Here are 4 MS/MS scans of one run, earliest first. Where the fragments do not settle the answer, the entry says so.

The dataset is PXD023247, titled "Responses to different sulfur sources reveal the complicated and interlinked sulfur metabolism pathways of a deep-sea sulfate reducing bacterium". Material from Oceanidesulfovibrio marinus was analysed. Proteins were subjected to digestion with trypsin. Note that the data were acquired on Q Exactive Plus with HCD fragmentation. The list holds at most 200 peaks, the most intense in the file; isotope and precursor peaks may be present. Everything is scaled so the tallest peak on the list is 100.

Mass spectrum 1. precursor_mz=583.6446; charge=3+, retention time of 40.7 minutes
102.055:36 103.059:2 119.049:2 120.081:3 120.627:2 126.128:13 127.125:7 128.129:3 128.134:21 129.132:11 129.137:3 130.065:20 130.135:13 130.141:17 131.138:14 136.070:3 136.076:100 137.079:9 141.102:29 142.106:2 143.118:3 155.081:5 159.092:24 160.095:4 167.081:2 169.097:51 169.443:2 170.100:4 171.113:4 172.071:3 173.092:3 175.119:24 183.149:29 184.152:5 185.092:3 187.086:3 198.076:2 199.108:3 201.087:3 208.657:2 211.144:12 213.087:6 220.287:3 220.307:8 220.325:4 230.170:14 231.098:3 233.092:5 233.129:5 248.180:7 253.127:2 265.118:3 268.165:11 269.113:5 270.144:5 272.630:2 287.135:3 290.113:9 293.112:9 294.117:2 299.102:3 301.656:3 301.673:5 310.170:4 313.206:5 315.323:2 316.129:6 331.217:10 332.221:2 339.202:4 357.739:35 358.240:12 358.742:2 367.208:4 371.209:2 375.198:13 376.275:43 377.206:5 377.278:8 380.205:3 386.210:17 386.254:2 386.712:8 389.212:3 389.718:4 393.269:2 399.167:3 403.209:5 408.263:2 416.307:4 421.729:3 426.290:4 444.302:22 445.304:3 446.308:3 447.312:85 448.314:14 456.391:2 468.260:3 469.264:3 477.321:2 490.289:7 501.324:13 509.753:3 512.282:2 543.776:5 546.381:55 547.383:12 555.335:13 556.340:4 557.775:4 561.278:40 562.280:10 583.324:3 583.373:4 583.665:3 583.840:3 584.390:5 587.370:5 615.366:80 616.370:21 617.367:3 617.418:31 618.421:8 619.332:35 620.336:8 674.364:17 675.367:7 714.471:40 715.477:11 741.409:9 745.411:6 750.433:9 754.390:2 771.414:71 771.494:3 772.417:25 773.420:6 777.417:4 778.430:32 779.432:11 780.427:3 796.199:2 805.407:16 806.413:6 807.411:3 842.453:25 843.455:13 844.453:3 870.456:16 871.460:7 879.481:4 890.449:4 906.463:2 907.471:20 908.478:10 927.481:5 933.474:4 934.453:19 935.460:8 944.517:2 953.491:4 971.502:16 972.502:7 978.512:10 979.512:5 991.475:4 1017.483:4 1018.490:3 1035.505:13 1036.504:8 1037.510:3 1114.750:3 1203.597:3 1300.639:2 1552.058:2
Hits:
1. [TMT6plex]-TIGNYEAPIWAER 0.99
Matched intensity: 57% | Bond coverage: 11 of 12 | Residues the ladder does not order: A11-E12
What each peak is: 102.055 [imm. E]; 103.059 [imm. E isotope]; 126.128 [tag reporter]; 127.125 [tag reporter]; 128.129 [tag reporter]; 128.134 [tag reporter]; 129.132 [tag reporter]; 129.137 [tag reporter]; 130.135 [tag reporter]; 130.141 [tag reporter]; 131.138 [tag reporter]; 136.076 [imm. Y]; 137.079 [imm. Y isotope]; 141.102 [internal AP-28]; 142.106 [internal AP-28 isotope]; 143.118 [internal IG-28]; 159.092 [imm. W]; 160.095 [imm. W isotope]; 169.097 [internal AP]; 170.100 [internal AP isotope]; 171.113 [internal IG]; 172.071 [internal GN]; 173.092 [internal EA-28]; 175.119 [y1]; 183.149 [internal PI-28]; 184.152 [internal PI-28 isotope]; 201.087 [internal EA]; 211.144 [internal PI]; 230.170 [tag ion]; 265.118 [internal YE-28]; 272.630 [y4-17^2+]; 287.135 [y2-17]; 293.112 [internal YE]; 294.117 [internal YE isotope]; 331.217 [b1]; 332.221 [b1 isotope]; 371.209 [internal IWA]; 375.198 [y3]; 377.206 [y6-18^2+]; 386.210 [y6^2+]; 386.712 [y6^2+ isotope]; 416.307 [a2]; 421.729 [y7^2+]; 426.290 [b2-18]; 444.302 [b2]; 445.304 [b2 isotope]; 468.260 [internal APIW]; 501.324 [b3]; 561.278 [y4]; 562.280 [y4 isotope]; 587.370 [a4]; 615.366 [b4]; 616.370 [b4 isotope]; 617.367 [b4 2nd isotope]; 674.364 [y5]; 675.367 [y5 isotope]; 750.433 [a5]; 754.390 [y6-17]; 771.414 [y6]; 772.417 [y6 isotope]; 773.420 [y6 2nd isotope]; 778.430 [b5]; 779.432 [b5 isotope]; 842.453 [y7]; 843.455 [y7 isotope]; 844.453 [y7 2nd isotope]; 879.481 [a6]; 890.449 [b6-17]; 907.471 [b6]; 908.478 [b6 isotope]; 953.491 [y8-18]; 971.502 [y8]; 972.502 [y8 isotope]; 978.512 [b7]; 979.512 [b7 isotope]

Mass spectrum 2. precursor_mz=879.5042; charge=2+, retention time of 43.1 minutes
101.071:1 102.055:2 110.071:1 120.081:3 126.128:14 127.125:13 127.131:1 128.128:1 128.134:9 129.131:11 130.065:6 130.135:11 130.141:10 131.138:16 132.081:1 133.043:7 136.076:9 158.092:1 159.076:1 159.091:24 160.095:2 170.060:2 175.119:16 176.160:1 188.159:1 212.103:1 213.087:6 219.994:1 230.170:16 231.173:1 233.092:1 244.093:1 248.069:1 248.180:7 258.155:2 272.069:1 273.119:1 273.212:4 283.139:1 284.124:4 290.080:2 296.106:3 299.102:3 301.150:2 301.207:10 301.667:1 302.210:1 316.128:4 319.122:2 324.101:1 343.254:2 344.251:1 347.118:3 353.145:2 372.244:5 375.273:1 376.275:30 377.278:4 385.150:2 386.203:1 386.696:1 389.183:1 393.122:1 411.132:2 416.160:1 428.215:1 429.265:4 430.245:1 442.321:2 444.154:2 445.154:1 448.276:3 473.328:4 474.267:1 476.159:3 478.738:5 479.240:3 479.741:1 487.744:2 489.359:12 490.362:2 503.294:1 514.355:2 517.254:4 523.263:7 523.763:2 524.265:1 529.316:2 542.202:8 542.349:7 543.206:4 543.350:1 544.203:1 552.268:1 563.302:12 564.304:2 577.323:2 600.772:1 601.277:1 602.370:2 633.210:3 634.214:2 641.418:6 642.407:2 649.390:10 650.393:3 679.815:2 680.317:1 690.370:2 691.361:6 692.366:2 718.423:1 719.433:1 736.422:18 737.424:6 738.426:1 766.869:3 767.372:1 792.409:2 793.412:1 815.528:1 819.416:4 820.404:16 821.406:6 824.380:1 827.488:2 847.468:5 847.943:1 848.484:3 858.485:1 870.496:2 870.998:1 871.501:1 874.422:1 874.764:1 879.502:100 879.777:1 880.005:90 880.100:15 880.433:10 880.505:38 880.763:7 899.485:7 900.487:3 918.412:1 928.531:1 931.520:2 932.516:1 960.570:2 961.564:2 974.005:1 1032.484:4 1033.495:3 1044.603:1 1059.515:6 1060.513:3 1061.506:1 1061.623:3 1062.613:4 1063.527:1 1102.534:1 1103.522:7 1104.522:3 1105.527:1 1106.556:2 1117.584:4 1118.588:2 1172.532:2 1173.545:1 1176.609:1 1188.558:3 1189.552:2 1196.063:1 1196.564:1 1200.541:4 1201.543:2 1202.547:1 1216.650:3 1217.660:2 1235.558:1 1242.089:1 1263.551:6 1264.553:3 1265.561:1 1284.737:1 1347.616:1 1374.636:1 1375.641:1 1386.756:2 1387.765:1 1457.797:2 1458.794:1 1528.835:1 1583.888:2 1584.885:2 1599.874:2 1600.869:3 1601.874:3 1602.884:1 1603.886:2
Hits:
1. [TMT6plex]-AAGIVGETGSVLALDR 0.80
2. something else 0.20
What each peak is: 102.055 [imm. E]; 126.128 [tag reporter]; 127.125 [tag reporter]; 127.131 [tag reporter]; 128.128 [tag reporter]; 128.134 [tag reporter]; 129.131 [tag reporter]; 130.135 [tag reporter]; 130.141 [tag reporter]; 131.138 [tag reporter]; 158.092 [y1-17]; 175.119 [y1]; 230.170 [tag ion]; 231.173 [tag ion isotope]; 273.119 [y2-17]; 273.212 [a1]; 301.207 [b1]; 302.210 [b1 isotope]; 344.251 [a2]; 372.244 [b2]; 386.203 [y3-17]; 429.265 [b3]; 474.267 [y4]; 514.355 [a4]; 542.349 [b4]; 543.350 [b4 isotope]; 641.418 [b5]; 827.488 [b7]; 870.496 [prec-18^2+]; 870.998 [prec-18^2+ isotope]; 871.501 [prec-18^2+ 2nd isotope]; 879.502 [prec^2+]; 880.005 [prec^2+ isotope]; 880.505 [prec^2+ 2nd isotope]; 928.531 [b8]; 931.520 [y9]; 932.516 [y9 isotope]; 1117.584 [y11]; 1118.588 [y11 isotope]; 1216.650 [y12]; 1217.660 [y12 isotope]; 1284.737 [b12]; 1386.756 [y14]; 1387.765 [y14 isotope]; 1457.797 [y15]; 1458.794 [y15 isotope]; 1583.888 [b15]; 1584.885 [b15 isotope]

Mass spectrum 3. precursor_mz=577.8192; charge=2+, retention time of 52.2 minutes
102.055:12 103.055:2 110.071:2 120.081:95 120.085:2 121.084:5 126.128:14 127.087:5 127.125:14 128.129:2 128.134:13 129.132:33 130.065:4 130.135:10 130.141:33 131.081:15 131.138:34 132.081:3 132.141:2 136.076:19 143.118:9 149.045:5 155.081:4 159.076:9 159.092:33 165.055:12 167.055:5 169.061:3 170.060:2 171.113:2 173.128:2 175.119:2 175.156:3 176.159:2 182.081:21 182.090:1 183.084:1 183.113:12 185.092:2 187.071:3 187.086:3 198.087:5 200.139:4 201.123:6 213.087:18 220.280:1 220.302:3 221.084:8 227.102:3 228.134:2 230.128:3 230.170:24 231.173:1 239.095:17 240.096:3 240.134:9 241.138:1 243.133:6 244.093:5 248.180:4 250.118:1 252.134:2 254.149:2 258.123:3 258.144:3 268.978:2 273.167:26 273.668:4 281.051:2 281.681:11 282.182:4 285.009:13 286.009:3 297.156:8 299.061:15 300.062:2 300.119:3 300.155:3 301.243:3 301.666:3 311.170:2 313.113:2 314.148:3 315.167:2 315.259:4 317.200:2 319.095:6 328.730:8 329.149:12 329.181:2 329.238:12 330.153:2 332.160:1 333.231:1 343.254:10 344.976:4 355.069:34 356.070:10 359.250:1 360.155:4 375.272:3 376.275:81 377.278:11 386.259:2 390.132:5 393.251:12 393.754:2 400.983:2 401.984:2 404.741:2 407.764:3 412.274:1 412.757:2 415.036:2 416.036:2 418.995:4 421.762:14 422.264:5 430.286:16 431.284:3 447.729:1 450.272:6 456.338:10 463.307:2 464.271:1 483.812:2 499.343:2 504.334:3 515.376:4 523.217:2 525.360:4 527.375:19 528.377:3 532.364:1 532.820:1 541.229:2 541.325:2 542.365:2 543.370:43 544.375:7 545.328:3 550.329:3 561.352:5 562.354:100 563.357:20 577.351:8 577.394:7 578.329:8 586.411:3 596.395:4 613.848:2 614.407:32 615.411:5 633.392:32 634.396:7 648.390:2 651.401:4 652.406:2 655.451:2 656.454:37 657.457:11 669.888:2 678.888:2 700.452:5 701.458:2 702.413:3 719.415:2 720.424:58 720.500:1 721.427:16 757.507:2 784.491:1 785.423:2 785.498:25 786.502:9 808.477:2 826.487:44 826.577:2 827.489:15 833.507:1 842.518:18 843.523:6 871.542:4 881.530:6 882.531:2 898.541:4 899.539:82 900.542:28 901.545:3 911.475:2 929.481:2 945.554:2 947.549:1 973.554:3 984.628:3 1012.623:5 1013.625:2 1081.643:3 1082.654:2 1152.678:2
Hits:
1. [TMT6plex]-LLASPDFY 0.98
Matched intensity: 28% | Bond coverage: 6 of 7 | Protein: Fic family protein (E8L03_10890, A0ABX6NKT3) | Residues the ladder does not order: P5-D6
What each peak is: 120.081 [imm. F]; 121.084 [imm. F isotope]; 126.128 [tag reporter]; 127.125 [tag reporter]; 128.129 [tag reporter]; 128.134 [tag reporter]; 129.132 [tag reporter]; 130.135 [tag reporter]; 130.141 [tag reporter]; 131.138 [tag reporter]; 132.141 [tag reporter isotope]; 136.076 [imm. Y]; 182.081 [y1]; 183.084 [y1 isotope]; 230.170 [tag ion]; 231.173 [tag ion isotope]; 300.119 [internal SPD]; 315.259 [a1]; 329.149 [y2]; 330.153 [y2 isotope]; 343.254 [b1]; 360.155 [internal PDF]; 456.338 [b2]; 523.217 [y4-18]; 527.375 [b3]; 528.377 [b3 isotope]; 541.229 [y4]; 586.411 [a4]; 596.395 [b4-18]; 614.407 [b4]; 615.411 [b4 isotope]; 808.477 [b6-18]; 826.487 [b6]; 827.489 [b6 isotope]; 945.554 [a7]; 973.554 [b7]

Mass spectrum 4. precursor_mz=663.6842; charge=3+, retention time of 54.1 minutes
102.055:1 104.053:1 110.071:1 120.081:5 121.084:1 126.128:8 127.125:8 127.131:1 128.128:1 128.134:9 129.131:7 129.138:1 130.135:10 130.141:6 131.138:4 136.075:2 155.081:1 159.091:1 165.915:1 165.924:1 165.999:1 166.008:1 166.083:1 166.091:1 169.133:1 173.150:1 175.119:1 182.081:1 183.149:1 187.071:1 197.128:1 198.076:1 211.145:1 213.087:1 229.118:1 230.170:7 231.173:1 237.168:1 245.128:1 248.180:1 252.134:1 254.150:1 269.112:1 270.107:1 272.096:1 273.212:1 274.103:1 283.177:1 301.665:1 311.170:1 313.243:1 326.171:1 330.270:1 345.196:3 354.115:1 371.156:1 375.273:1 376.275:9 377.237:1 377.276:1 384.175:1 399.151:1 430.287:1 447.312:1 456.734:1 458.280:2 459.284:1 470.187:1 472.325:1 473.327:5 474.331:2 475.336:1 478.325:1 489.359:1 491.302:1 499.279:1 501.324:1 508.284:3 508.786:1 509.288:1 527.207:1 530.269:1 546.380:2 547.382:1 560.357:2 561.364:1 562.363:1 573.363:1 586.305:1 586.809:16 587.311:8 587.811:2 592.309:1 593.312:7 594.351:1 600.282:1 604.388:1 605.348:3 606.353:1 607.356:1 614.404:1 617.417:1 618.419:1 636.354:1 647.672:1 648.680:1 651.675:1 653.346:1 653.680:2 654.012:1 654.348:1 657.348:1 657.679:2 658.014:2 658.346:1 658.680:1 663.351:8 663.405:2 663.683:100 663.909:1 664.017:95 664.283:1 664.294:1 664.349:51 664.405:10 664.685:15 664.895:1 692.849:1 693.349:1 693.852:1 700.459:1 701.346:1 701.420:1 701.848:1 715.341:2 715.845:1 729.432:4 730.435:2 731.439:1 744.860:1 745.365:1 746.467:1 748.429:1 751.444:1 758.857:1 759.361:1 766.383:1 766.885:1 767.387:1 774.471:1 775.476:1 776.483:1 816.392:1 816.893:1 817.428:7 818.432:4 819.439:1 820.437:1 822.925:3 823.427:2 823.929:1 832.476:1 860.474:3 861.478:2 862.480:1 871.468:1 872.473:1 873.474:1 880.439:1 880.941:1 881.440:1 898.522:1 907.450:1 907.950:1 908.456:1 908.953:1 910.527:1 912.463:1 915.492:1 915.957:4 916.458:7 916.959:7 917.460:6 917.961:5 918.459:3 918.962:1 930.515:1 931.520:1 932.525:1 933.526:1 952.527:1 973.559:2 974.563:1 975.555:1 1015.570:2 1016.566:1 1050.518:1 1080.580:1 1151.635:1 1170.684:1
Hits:
1. [TMT6plex]-DIFPDLFGSGESPK[TMT6plex] plus a sodium ion in place of a proton (+21.982 Da), site not determined 0.90
Protein: Aspartyl/glutamyl-tRNA(Asn/Gln) amidotransferase subunit B (gatB, A0A6P1ZJX9)
What each peak is: 120.081 [imm. F]; 121.084 [imm. F isotope]; 126.128 [tag reporter]; 127.125 [tag reporter]; 127.131 [tag reporter]; 128.128 [tag reporter]; 128.134 [tag reporter]; 129.131 [tag reporter]; 129.138 [tag reporter]; 130.135 [tag reporter]; 130.141 [tag reporter]; 131.138 [tag reporter]; 213.087 [internal PD]; 229.118 [internal DL]; 230.170 [tag ion]; 231.173 [tag ion isotope]; 237.168 [y2^2+]; 245.128 [internal FP]; 326.171 [internal PDL]; 345.196 [b1]; 376.275 [y1]; 377.276 [y1 isotope]; 430.287 [a2]; 456.734 [y7^2+]; 458.280 [b2]; 459.284 [b2 isotope]; 473.327 [y2]; 474.331 [y2 isotope]; 475.336 [y2 2nd isotope]; 530.269 [y8^2+]; 560.357 [y3]; 561.364 [y3 isotope]; 562.363 [y3 2nd isotope]; 586.809 [y9^2+]; 587.311 [y9^2+ isotope]; 587.811 [y9^2+ 2nd isotope]; 605.348 [b3]; 606.353 [b3 isotope]; 607.356 [b3 2nd isotope]; 657.679 [prec-18^3+]; 658.014 [prec-18^3+ isotope]; 658.346 [prec-18^3+ 2nd isotope]; 658.680 [prec-18^3+ 3rd isotope]; 663.683 [prec^3+]; 664.017 [prec^3+ isotope]; 664.349 [prec^3+ 2nd isotope]; 664.685 [prec^3+ 3rd isotope]; 692.849 [y11^2+]; 693.349 [y11^2+ isotope]; 693.852 [y11^2+ 2nd isotope]; 766.383 [y12^2+]; 766.885 [y12^2+ isotope]; 767.387 [y12^2+ 2nd isotope]; 817.428 [b5]; 818.432 [b5 isotope]; 819.439 [b5 2nd isotope]; 820.437 [b5 3rd isotope]; 822.925 [y13^2+]; 823.427 [y13^2+ isotope]; 823.929 [y13^2+ 2nd isotope]; 912.463 [y7]; 930.515 [b6]